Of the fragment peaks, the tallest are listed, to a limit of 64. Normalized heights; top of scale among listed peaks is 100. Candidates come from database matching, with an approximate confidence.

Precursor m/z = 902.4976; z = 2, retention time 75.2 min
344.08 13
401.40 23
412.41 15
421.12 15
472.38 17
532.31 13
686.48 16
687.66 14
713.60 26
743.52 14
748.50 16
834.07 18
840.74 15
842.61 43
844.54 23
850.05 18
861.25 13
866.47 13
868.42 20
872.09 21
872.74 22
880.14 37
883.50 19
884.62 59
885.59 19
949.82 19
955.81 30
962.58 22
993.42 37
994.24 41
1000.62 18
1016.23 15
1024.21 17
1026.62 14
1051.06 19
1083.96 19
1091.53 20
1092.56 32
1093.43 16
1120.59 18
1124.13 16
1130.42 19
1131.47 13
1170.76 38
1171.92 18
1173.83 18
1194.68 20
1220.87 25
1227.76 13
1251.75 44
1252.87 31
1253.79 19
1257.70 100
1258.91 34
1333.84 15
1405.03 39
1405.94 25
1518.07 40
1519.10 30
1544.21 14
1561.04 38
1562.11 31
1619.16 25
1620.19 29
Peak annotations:
m/z 713.60: y6
m/z 842.61: y7 +E
m/z 955.81: y8 +I
m/z 1083.96: y9 +Q
m/z 1170.76: y10 +S
m/z 1257.70: y11 +S
m/z 1405.03: y12 +F
m/z 1518.07: y13 +L
m/z 1619.16: y14 +T
m/z 962.58: b8
m/z 1220.87: b10 +EE
m/z 1333.84: b11 +L
m/z 1561.04: b13 +NL
m/z 1171.92: y10 M+1
m/z 1405.94: y12 M+1
m/z 1519.10: y13 M+1
m/z 1562.11: b13 M+1
m/z 1620.19: y14 M+1
Hits:
- K(cam)TLFSSQIEELNLPK [weak]
- (cam)-KTLFSSQIEELNLPK [very weak]
Taxon: Mus musculus

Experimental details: Source organism: Mus musculus. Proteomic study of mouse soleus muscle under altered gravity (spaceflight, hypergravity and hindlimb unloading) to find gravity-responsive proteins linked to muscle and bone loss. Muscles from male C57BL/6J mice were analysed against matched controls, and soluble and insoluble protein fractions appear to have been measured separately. Conditions of this sample: strain: C57BL/6J; material: soleus muscle; treatment: spaceflight. The proteins were cleaved with trypsin. MS used: LTQ Orbitrap Elite. Expect fragment mass errors of up to 0.5 m/z.